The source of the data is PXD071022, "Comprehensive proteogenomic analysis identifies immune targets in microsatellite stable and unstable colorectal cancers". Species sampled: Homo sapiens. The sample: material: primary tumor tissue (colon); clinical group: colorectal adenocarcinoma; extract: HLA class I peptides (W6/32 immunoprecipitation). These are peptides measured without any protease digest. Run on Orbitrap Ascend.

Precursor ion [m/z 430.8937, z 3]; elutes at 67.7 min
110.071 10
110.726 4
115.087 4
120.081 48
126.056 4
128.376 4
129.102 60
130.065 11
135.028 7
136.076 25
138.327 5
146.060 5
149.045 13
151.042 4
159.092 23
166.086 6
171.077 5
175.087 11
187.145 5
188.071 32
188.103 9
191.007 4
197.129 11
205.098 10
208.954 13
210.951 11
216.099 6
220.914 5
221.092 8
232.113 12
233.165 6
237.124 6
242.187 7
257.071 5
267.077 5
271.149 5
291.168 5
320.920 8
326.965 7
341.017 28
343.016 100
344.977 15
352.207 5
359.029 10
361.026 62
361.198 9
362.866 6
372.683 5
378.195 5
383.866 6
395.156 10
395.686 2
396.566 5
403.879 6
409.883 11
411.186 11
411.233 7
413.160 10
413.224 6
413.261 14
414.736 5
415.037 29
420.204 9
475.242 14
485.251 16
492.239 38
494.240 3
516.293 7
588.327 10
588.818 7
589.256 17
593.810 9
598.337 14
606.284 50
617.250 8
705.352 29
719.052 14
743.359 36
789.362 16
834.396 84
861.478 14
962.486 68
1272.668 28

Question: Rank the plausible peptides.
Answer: NTLKEVNMRW - confident, 99%

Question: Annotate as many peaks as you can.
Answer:
imm W	159.092
a2	188.103
y1	205.098
b2	216.099
y2	361.198
y3	492.239
y9++	588.818
y4-NH3	589.256
y4	606.284
y5	705.352
y6	834.396
y7	962.486

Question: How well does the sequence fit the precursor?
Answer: The calculated m/z equals 430.8923; accordingly, the error equals +3.3 ppm.

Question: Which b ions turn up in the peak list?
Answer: b2.